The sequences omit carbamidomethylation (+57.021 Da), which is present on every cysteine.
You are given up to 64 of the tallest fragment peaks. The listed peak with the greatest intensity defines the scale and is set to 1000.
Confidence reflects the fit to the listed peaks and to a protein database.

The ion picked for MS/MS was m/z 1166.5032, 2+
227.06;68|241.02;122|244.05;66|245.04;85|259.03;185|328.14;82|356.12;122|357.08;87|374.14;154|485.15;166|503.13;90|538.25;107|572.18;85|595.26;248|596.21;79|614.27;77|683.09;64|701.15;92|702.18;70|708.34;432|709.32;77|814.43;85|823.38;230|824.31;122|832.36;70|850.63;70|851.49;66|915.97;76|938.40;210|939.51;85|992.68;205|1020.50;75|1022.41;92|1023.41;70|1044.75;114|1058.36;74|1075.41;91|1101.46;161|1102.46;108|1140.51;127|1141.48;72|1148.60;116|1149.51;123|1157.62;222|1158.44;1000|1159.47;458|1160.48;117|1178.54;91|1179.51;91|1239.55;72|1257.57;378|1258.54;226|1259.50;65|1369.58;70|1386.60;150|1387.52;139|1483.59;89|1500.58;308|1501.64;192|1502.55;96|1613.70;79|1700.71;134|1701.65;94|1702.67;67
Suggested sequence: EDEEESLNEVGYDDIGGCR[Label:13C(6)15N(4)]K[Label:13C(6)15N(2)]
Conf.: high, 99%
Calculated monoisotopic mass: 2330.9928 Da | Matched intensity: 74% | From protein: Transitional endoplasmic reticulum ATPase (VCP, P55072) | Residues: 192-211 | Residues whose order the peaks leave open: E1-D2, G17-K20
Annotation:
227.06;68 b2-H2O|241.02;122 ?|244.05;66 ?|245.04;85 b2|259.03;185 ?|328.14;82 ?|356.12;122 b3-H2O|357.08;87 ?|374.14;154 b3|485.15;166 b4-H2O|503.13;90 b4|538.25;107 y4|572.18;85 ?|595.26;248 y5|596.21;79 y5 isotope|614.27;77 b5-H2O|683.09;64 ?|701.15;92 b6-H2O|702.18;70 ?|708.34;432 y6|709.32;77 y6 isotope|814.43;85 ?|823.38;230 y7|824.31;122 y7 isotope|832.36;70 b7|850.63;70 ?|851.49;66 ?|915.97;76 ?|938.40;210 y8|939.51;85 y8 isotope|992.68;205 ?|1020.50;75 ?|1022.41;92 ?|1023.41;70 ?|1044.75;114 y18²⁺|1058.36;74 b9-NH3|1075.41;91 b9|1101.46;161 y9|1102.46;108 y9 isotope|1140.51;127 y10-H2O|1141.48;72 ?|1148.60;116 ?|1149.51;123 ?|1157.62;222 prec-H2O²⁺|1158.44;1000 y10|1159.47;458 y10 isotope|1160.48;117 ?|1178.54;91 ?|1179.51;91 ?|1239.55;72 y11-H2O|1257.57;378 y11|1258.54;226 y11 isotope|1259.50;65 ?|1369.58;70 y12-NH3|1386.60;150 y12|1387.52;139 y12 isotope|1483.59;89 y13-NH3|1500.58;308 y13|1501.64;192 y13 isotope|1502.55;96 ?|1613.70;79 y14|1700.71;134 y15|1701.65;94 y15 isotope|1702.67;67 ?

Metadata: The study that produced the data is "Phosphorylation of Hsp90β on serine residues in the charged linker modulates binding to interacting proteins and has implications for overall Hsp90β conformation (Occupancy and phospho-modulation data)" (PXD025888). The biological source of the sample is Homo sapiens. The instrument was Orbitrap Fusion. MS2 resolution: low (0.5 m/z tolerance).